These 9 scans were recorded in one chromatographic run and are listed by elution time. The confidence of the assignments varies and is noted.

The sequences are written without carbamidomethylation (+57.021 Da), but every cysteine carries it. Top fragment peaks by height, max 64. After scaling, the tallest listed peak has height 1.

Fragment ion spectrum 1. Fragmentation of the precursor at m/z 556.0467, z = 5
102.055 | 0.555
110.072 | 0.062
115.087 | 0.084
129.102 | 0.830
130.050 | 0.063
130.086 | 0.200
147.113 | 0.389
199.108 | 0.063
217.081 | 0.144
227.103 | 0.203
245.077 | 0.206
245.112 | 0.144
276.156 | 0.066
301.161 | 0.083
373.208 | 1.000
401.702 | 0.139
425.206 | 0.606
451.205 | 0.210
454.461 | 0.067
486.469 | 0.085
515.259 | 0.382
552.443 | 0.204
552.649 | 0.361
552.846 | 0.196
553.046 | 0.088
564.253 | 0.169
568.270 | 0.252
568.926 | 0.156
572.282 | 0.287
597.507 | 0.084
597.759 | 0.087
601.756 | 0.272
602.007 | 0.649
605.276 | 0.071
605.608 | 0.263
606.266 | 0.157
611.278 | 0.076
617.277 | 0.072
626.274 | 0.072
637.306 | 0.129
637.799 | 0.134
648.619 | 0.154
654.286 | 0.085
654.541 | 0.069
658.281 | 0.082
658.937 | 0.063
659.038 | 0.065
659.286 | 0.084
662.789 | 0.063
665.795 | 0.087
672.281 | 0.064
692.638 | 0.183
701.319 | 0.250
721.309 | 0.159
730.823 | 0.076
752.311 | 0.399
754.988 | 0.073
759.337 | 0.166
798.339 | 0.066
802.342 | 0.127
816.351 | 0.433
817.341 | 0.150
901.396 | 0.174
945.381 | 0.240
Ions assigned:
102.055  immonium E
129.102  y1-H2O
130.086  y1-NH3
147.113  y1
199.108  PE-CO internal
217.081  ED-CO internal
227.103  PE internal
245.077  ED internal
276.156  y2
301.161  b3
373.208  y3
401.702  y7 2+
425.206  y11 3+
515.259  b5
552.443  prec-H2O 5+
552.649  prec-NH3 5+
552.846  prec-NH3 5+ isotope
553.046  prec-NH3 5+ 2nd isotope
568.270  y15 3+
572.282  b6
611.278  y16 3+
617.277  y5
637.306  y11 2+
654.286  y17 3+
658.937  b18 3+
692.638  y18 3+
701.319  b7
752.311  b14 2+
759.337  y13 2+
798.339  b8-H2O
816.351  b8
945.381  b9
Match: GSRVDGEDEEGKEDGREEGKEDPEK (confidence 99%)

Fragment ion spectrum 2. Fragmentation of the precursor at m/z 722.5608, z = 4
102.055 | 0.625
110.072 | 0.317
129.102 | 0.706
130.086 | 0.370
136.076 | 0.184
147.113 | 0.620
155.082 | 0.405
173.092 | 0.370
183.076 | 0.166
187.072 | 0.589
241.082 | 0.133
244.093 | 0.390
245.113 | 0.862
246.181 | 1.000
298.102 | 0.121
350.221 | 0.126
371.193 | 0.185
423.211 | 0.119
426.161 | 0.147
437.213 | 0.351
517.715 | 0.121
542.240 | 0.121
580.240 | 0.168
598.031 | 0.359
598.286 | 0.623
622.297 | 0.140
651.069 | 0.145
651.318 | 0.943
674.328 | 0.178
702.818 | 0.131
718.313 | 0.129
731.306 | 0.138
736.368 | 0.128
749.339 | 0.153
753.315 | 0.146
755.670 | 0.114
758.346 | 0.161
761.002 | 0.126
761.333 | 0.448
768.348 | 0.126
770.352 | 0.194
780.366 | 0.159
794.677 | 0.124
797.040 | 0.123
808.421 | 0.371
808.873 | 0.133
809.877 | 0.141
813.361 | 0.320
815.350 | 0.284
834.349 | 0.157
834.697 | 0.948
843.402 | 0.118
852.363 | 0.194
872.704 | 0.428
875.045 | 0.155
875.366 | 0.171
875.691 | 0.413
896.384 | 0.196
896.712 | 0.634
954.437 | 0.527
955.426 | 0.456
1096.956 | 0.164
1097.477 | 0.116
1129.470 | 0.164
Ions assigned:
102.055  a1
110.072  immonium H
129.102  y1-H2O
130.086  y1-NH3
136.076  immonium Y
147.113  y1
173.092  a2
183.076  b2-H2O
244.093  ADG internal
246.181  y2
426.161  b5-H2O
674.328  y6
718.313  y17 3+
761.002  y18 3+
815.350  y19 3+
834.349  y20 3+
872.704  y21 3+
896.384  y22 3+
Match: EAADGYQRCMM[+15.9949]AQYNRHDSPEDVK (confidence 55%); else EAADGYQRCM[+15.9949]MAQYNRHDSPEDVK (confidence 35%)
Positional isomers that this scan does not fully resolve.

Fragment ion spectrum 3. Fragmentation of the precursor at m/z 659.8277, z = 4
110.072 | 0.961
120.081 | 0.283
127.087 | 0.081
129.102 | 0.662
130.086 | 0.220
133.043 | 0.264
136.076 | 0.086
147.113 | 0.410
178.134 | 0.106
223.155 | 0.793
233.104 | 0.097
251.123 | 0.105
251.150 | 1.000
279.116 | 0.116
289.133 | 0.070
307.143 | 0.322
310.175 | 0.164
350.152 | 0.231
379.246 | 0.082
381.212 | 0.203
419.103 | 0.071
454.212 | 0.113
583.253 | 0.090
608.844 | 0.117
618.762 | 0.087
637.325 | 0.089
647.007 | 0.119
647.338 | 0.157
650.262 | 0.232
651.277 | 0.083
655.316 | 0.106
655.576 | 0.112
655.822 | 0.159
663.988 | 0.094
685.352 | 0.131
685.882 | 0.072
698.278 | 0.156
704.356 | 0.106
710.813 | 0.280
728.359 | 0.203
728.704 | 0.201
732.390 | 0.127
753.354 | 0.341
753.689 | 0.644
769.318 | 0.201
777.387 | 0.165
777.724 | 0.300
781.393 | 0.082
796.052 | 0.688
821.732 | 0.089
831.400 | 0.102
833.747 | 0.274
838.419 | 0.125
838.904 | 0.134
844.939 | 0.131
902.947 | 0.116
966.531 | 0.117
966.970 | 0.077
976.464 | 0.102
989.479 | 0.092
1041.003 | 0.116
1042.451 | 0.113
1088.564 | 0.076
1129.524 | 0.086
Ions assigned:
110.072  immonium H
120.081  immonium F
127.087  b3 3+
129.102  y1-H2O
130.086  y1-NH3
133.043  immonium C(cam)
147.113  y1
223.155  a2
251.150  b2
289.133  y2-H2O
307.143  y2
379.246  b3
454.212  y3
583.253  y4
608.844  b11 2+
647.007  b18 3+
647.338  b18 3+ isotope
655.316  prec-H2O 4+
655.576  prec-NH3 4+
655.822  prec-NH3 4+ isotope
685.352  b19 3+
685.882  b13 2+
698.278  y5
710.813  y12 2+
728.359  b20 3+
753.354  y20 3+
753.689  y20 3+ isotope
777.387  b21 3+
777.724  b21 3+ isotope
796.052  y21 3+
833.747  y22 3+
1129.524  y20 2+
Match: HLKPGDRVAIEPGAPREN[+0.9840]DEFCK (confidence 90%)

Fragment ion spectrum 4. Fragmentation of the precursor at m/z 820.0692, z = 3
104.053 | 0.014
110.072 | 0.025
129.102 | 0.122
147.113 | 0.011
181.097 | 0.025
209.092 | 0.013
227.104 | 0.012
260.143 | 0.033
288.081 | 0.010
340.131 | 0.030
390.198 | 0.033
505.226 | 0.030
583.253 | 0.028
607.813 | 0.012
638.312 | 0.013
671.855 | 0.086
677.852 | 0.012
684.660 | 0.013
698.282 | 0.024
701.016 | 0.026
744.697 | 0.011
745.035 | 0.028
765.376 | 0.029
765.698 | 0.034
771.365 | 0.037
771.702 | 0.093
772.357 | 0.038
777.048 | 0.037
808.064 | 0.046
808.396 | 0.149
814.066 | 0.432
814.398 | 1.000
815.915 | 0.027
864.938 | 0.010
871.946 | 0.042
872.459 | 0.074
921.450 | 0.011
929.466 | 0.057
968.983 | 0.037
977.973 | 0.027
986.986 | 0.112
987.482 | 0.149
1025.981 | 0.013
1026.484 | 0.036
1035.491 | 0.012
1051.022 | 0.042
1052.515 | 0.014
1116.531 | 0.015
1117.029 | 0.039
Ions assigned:
104.053  immonium M
129.102  y1-H2O
147.113  y1
209.092  b2-H2O
227.104  b2
260.143  MK internal
340.131  b3-H2O
390.198  y3
505.226  y4
583.253  b5-H2O
671.855  y11 2+
698.282  b6-H2O
744.697  y19 3+
777.048  y20 3+
814.066  prec-H2O 3+
814.398  prec-NH3 3+
871.946  y15 2+
929.466  y16 2+
968.983  b17-NH3 2+
977.973  y17-H2O 2+
986.986  y17 2+
987.482  y17 2+ isotope
1025.981  b18-H2O 2+
1026.484  b18-NH3 2+
1051.022  y18 2+
1116.531  y19 2+
1117.029  y19 2+ isotope
Match: EPMKDDITGEPLIRRSDDNEK (confidence 90%)

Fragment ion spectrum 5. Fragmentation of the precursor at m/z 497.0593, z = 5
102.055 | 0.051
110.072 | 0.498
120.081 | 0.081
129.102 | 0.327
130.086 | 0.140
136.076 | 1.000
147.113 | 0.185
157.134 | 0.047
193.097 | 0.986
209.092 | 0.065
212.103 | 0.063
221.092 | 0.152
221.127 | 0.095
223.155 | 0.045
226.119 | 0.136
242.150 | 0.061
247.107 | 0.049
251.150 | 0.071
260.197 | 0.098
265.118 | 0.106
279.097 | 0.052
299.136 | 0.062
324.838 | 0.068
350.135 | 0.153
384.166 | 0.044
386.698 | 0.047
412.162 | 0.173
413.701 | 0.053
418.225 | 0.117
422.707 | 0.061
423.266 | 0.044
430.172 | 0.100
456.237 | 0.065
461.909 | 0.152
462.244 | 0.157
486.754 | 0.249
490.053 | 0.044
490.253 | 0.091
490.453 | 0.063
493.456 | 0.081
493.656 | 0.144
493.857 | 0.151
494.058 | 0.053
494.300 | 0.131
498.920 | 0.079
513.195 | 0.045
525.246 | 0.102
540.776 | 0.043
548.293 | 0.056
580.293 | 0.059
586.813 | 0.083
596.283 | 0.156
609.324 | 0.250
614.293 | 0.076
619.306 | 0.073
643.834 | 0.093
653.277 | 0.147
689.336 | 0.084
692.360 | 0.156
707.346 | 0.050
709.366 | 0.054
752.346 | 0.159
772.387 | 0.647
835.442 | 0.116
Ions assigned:
102.055  a1
110.072  immonium H
120.081  immonium F
129.102  y1-H2O
130.086  y1-NH3
136.076  immonium Y
147.113  y1
212.103  PN internal
223.155  HL-CO internal
251.150  HL internal
265.118  a2
299.136  PNS internal
324.838  y9 3+
412.162  b3-H2O
418.225  y8 2+
430.172  b3
461.909  y13 3+
462.244  y13 3+ isotope
486.754  y9 2+
493.456  prec-H2O 5+
493.656  prec-NH3 5+
493.857  prec-NH3 5+ isotope
494.058  prec-NH3 5+ 2nd isotope
525.246  b4-H2O
540.776  b9-H2O 2+
586.813  y11 2+
596.283  b5-H2O
614.293  b5
643.834  y12 2+
692.360  y13 2+
709.366  b6-H2O
835.442  y8
Match: EYHLAINKEPNSLHGGVRGFDK (confidence 90%)

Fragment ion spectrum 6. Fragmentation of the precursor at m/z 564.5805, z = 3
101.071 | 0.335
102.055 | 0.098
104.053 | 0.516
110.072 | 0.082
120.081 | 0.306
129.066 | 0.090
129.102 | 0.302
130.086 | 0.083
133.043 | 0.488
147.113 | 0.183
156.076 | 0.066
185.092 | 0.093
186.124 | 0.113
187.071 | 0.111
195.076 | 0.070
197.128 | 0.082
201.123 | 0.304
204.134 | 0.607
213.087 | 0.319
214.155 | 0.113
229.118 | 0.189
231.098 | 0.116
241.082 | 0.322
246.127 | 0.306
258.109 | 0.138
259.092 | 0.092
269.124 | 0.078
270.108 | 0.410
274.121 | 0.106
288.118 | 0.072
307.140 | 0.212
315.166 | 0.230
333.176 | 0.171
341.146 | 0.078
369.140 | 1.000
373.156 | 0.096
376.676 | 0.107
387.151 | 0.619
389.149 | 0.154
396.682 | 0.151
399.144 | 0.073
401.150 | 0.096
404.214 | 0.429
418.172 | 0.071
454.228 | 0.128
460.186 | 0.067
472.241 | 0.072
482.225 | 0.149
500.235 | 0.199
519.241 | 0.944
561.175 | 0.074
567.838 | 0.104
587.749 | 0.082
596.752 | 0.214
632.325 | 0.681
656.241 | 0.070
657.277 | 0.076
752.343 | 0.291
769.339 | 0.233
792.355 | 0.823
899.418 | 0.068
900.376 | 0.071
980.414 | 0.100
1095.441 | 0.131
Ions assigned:
101.071  immonium Q
102.055  a1
104.053  immonium M
129.102  y1-H2O
130.086  y1-NH3
133.043  immonium C(cam)
147.113  y1
185.092  PD-CO internal
186.124  y2-H2O
187.071  DA internal
201.123  ID-CO internal
204.134  y2
213.087  PD internal
229.118  ID internal
231.098  a2
241.082  b2-H2O
246.127  CI-CO internal
258.109  EQ internal
259.092  b2
270.108  PDG internal
274.121  CI internal
315.166  y3-H2O
333.176  y3
369.140  b3-H2O
387.151  b3
389.149  CID internal
396.682  y7 2+
401.150  PDGM internal
404.214  y4
454.228  QIPD internal
460.186  CIDA internal
472.241  a4
482.225  b4-H2O
500.235  b4
519.241  y5
561.175  PDGMC internal
587.749  y11-H2O 2+
596.752  y11 2+
632.325  y6
769.339  b7
792.355  y7
900.376  b8
980.414  y9
1095.441  y10
Match: EEQIPDGMCIDAEGK (confidence 99%)

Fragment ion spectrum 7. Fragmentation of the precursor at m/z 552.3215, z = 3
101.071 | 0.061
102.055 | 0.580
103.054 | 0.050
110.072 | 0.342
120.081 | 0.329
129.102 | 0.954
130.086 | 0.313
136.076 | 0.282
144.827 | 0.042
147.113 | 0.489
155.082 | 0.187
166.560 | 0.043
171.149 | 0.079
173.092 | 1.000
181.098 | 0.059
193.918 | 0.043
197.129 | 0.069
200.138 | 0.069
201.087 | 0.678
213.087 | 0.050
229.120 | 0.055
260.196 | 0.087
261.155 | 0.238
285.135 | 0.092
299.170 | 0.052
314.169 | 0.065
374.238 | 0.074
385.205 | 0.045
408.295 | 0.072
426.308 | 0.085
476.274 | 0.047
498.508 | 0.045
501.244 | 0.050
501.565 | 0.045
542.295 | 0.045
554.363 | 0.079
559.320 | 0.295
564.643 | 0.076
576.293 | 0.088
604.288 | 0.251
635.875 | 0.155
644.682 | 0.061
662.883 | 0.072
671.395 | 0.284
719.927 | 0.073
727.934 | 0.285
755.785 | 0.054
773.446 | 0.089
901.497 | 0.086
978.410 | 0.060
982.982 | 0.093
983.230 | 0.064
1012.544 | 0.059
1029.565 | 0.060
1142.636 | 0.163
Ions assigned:
101.071  immonium Q
102.055  immonium E
129.102  y1-H2O
130.086  y1-NH3
147.113  y1
173.092  a2
200.138  AK internal
201.087  b2
261.155  y2
299.170  LNA internal
314.169  b3
374.238  y3
385.205  b4
426.308  LAKL internal
542.295  y5-NH3
559.320  y5
635.875  y11 2+
662.883  y12-NH3 2+
671.395  y12 2+
727.934  y13 2+
773.446  y7
901.497  y8
1012.544  y9-NH3
1029.565  y9
1142.636  y10
Match: AELAKLQQTLNALNK (confidence 99%)

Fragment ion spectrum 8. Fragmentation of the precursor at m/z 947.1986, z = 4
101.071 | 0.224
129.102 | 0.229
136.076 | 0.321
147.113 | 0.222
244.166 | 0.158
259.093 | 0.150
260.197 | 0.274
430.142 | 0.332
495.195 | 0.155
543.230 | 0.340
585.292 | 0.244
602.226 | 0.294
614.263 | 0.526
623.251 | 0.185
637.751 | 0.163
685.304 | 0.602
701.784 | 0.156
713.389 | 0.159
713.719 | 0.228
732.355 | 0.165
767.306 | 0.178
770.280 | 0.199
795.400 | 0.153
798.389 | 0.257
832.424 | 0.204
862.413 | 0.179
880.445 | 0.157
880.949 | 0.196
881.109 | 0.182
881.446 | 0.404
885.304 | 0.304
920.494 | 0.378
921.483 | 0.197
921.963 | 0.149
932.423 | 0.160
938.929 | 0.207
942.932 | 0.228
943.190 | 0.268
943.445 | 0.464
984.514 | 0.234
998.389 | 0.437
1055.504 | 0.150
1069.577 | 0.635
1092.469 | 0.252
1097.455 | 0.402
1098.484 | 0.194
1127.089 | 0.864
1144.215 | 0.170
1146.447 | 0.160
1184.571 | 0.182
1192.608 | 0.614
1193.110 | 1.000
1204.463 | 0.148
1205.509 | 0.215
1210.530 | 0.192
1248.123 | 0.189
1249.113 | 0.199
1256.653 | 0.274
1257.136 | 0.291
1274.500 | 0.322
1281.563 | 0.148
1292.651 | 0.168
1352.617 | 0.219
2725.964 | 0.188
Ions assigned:
101.071  immonium Q
129.102  y1-H2O
136.076  immonium Y
147.113  y1
260.197  y2
495.195  b4
623.251  b5
637.751  b12 2+
701.784  b13 2+
713.389  y18 3+
713.719  y18 3+ isotope
767.306  b7
795.400  y20 3+
920.494  y15 2+
942.932  prec-NH3 4+
943.190  prec-NH3 4+ isotope
943.445  prec-NH3 4+ 2nd isotope
984.514  y16 2+
1069.577  y18 2+
1127.089  y19 2+
1146.447  b10
1192.608  y20 2+
1193.110  y20 2+ isotope
1248.123  y21-NH3 2+
1274.500  b12
Match: DNQHQGSYSEGAQMN[+0.9840]GIQPEEIGRLREEIEELK (confidence 90%)

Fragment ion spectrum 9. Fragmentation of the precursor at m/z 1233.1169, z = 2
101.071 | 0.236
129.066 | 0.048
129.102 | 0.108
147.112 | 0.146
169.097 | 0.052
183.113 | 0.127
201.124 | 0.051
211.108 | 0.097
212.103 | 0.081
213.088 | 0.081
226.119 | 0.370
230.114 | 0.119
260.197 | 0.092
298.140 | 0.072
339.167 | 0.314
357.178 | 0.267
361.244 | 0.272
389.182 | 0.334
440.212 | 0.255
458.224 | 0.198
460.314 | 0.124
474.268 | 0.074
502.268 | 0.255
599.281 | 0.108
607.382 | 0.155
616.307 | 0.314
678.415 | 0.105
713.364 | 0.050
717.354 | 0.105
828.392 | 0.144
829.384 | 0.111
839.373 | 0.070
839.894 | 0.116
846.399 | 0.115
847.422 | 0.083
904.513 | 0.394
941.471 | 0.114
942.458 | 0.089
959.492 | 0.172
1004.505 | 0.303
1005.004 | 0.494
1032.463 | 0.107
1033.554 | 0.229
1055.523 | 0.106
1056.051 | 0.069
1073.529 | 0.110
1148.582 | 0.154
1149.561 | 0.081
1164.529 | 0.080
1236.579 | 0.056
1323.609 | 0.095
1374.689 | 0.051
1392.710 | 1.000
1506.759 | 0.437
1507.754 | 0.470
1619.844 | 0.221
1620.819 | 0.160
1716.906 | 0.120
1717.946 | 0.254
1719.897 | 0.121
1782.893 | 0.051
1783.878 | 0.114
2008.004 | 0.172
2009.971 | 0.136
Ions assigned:
101.071  immonium Q
129.102  y1-H2O
147.112  y1
201.124  a2
211.108  b2-H2O
212.103  NP internal
226.119  PQ internal
230.114  QT internal
260.197  y2
298.140  PEA internal
339.167  b3-H2O
357.178  b3
361.244  y3
389.182  PQY internal
440.212  b4-H2O
458.224  b4
460.314  y4
502.268  PQYL internal
607.382  y5
616.307  PQYLN internal
678.415  y6
713.364  PQYLNP internal
828.392  b7-H2O
846.399  b7
904.513  y8
941.471  b8-H2O
942.458  b8-NH3
959.492  b8
1004.505  y17 2+
1005.004  y17 2+ isotope
1033.554  y9
1055.523  b9-H2O
1073.529  b9
1148.582  y10
1374.689  y12-H2O
1392.710  y12
1506.759  y13
1507.754  y13 isotope
1619.844  y14
1782.893  y15
2008.004  y17
Match: EVQTPQYLNPFDEPEAFVTIK (confidence 99%)

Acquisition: Derived from Homo sapiens. Experimental condition: method: Q Exactive, LC-MS/MS. The digestion used trypsin. Frag. method: HCD.